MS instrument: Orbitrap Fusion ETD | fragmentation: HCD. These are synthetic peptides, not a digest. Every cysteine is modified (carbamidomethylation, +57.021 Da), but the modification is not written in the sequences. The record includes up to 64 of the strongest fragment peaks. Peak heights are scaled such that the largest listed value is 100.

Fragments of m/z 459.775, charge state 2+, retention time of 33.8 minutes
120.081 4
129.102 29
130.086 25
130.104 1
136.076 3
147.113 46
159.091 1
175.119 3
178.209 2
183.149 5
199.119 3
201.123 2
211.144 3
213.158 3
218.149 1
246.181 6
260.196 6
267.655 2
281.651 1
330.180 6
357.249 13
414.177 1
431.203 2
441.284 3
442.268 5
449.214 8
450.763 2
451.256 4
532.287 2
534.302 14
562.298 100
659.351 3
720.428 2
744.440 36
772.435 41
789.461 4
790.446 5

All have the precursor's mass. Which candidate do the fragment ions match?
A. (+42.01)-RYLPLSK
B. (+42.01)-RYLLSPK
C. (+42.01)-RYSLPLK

(C)
Matched b and y ions: 4 for A, 4 for B and 11 for C.

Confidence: 0.85
Peak labels: b4 562.30, y1 147.11, b6 772.44, a6 744.44, y1-H2O 129.10, y1-NH3 130.09, a4 534.30, y3 357.25, b3 449.21, b5(2+) 330.18, y2 260.20, internal LP-CO 183.15, parent-NH3(2+) 451.26, b1 199.12, b5 659.35, immonium Y 136.08, internal LP 211.14, y6 720.43, b3-H2O 431.20, internal SL 201.12, y1-H2O iso1 130.10, b4(2+) 281.65